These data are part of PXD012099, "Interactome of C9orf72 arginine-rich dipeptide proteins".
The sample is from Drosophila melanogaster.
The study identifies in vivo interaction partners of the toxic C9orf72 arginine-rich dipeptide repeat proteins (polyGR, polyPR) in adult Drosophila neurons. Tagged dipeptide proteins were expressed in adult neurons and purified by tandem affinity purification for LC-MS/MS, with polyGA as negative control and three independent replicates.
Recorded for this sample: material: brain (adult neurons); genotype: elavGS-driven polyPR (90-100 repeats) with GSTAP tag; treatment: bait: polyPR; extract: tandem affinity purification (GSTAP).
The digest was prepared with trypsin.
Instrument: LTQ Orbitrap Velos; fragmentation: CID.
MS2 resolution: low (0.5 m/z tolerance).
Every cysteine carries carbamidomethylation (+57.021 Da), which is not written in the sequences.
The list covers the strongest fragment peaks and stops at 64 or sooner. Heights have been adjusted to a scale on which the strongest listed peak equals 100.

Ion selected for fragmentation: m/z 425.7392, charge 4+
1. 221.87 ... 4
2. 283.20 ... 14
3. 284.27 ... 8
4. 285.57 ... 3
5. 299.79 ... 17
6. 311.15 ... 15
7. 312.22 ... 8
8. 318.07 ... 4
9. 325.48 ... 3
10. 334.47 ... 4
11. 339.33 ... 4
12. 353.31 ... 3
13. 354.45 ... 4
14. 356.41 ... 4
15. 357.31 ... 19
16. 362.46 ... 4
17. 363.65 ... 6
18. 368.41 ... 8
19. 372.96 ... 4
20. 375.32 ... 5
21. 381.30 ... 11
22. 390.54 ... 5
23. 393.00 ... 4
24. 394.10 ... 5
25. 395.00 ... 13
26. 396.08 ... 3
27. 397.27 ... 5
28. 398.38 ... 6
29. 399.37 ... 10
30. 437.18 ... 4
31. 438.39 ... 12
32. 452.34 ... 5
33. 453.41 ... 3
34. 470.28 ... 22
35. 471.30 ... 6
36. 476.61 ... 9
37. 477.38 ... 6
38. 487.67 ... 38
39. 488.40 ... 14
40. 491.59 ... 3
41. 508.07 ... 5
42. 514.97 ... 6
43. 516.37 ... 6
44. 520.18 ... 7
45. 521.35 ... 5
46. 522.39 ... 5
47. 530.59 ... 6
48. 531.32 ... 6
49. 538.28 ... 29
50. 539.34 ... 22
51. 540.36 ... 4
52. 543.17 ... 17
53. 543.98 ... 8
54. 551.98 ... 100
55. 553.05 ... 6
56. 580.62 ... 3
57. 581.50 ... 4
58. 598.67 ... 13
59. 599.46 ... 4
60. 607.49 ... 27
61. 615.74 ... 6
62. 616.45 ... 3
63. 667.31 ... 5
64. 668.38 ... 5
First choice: KDLLQQVNPPKYEK [near certain, 99%]
Modifications: none
Intensity explained: 35%
Order taken from the database: K1-L3, L4-Q5, P9-K14
Marked peaks: 551.98 [y9++] | 487.67 [y8++] | 470.28 [b4 or b8++] | 357.31 [b3] | 299.79 [b5++] | 438.39 [y7++] | 381.30 [y6++]